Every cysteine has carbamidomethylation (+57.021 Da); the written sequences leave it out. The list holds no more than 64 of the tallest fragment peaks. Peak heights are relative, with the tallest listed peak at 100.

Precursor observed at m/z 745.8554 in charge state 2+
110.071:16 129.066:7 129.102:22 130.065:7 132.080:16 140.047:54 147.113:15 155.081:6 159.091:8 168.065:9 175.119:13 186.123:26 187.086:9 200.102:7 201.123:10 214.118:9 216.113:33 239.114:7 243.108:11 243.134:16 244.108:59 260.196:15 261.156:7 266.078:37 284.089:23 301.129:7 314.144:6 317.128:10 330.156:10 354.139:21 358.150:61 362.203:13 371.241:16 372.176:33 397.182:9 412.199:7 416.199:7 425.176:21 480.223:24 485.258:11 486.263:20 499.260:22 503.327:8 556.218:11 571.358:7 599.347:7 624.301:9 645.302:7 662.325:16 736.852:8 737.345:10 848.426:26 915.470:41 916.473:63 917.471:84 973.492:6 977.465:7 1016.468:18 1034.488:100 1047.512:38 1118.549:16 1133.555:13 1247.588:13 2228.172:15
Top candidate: GWNVGESVYHTNK, probability 99%
Mods: none | Explained intensity: 40% | Bond coverage: 10 of 12 | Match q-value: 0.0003 | Taxon: Nematostella vectensis | Order not fixed by the main ion series: G1-W2, S7-V8
Annotated peaks:
110.071 16 immonium H
129.066 7 n/a
129.102 22 y1-H2O
130.065 7 n/a
132.080 16 n/a
140.047 54 n/a
147.113 15 y1
155.081 6 n/a
159.091 8 immonium W
168.065 9 n/a
175.119 13 n/a
186.123 26 n/a
187.086 9 n/a
200.102 7 n/a
201.123 10 n/a
214.118 9 n/a
216.113 33 a2
239.114 7 n/a
243.108 11 n/a
243.134 16 n/a
244.108 59 b2
260.196 15 n/a
261.156 7 y2
266.078 37 n/a
284.089 23 n/a
301.129 7 n/a
314.144 6 n/a
317.128 10 n/a
330.156 10 a3
354.139 21 n/a
358.150 61 b3
362.203 13 y3
371.241 16 n/a
372.176 33 n/a
397.182 9 n/a
412.199 7 n/a
416.199 7 y7-NH3(2+)
425.176 21 n/a
480.223 24 n/a
485.258 11 n/a
486.263 20 n/a
499.260 22 y4
503.327 8 n/a
556.218 11 n/a
571.358 7 n/a
599.347 7 n/a
624.301 9 y11(2+)
645.302 7 y5-NH3
662.325 16 y5
736.852 8 p-H2O(2+)
737.345 10 p-NH3(2+)
848.426 26 y7
915.470 41 n/a
916.473 63 n/a
917.471 84 n/a
973.492 6 n/a
977.465 7 y8
1016.468 18 y9-H2O
1034.488 100 y9
1047.512 38 n/a
1118.549 16 n/a
1133.555 13 y10
1247.588 13 y11
2228.172 15 n/a

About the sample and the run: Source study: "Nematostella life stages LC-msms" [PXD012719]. The specimen is from Nematostella vectensis. The enzyme used for digestion was trypsin. Acquisition instrument: Q Exactive. Charge deconvolution was applied to those fragments whose charge was readable.